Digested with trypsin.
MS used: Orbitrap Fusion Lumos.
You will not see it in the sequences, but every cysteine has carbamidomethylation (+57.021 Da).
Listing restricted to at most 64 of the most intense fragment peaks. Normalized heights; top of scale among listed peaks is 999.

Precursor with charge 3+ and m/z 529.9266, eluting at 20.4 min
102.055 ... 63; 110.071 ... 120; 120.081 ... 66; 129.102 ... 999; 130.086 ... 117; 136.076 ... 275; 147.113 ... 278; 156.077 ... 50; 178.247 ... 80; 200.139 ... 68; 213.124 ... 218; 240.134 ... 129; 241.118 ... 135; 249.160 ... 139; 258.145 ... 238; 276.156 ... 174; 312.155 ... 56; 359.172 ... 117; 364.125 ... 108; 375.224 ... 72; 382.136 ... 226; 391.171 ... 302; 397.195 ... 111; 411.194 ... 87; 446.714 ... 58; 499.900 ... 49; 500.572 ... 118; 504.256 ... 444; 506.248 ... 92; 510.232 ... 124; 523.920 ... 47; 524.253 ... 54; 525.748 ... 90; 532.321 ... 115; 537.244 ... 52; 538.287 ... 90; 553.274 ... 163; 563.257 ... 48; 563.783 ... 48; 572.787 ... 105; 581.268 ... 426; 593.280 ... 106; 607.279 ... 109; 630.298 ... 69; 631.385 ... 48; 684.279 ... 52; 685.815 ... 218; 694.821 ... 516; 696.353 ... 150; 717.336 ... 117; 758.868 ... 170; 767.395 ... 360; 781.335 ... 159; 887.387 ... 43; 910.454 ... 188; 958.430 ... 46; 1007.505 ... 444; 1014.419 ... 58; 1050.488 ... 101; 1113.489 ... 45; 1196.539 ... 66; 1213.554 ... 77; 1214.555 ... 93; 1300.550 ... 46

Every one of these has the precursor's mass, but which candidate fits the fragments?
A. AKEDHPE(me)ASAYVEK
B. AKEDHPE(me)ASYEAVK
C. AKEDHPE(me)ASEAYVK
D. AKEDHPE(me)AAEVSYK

AKEDHPE(me)ASAYVEK (A).

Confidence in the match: high
Assignments: 102.055 (Imm-E), 110.071 (Imm-H), 129.102 (y1-H2O), 130.086 (y1-NH3), 136.076 (Imm-Y), 147.113 (y1), 200.139 (b2), 213.124 (int PE(me)-CO), 241.118 (int PE(me)), 258.145 (y2-H2O), 276.156 (y2), 312.155 (b3-NH3), 364.125 (int EDH-H2O), 375.224 (y3), 382.136 (int EDH), 411.194 (b7 2+), 446.714 (b8 2+), 504.256 (y9 2+), 506.248 (y13 3+), 510.232 (int KEDH), 523.920 (parent-H2O 3+), 524.253 (parent-NH3 3+), 525.748 (b10 2+), 538.287 (y4), 553.274 (a5), 563.257 (b5-H2O), 563.783 (y10-H2O 2+), 572.787 (y10 2+), 581.268 (b5), 607.279 (b11 2+), 630.298 (y11 2+), 685.815 (y12-H2O 2+), 694.821 (y12 2+), 696.353 (y6), 758.868 (y13 2+), 767.395 (y7), 910.454 (y8), 1007.505 (y9), 1050.488 (b10), 1213.554 (b11), 1214.555 (b11 iso1)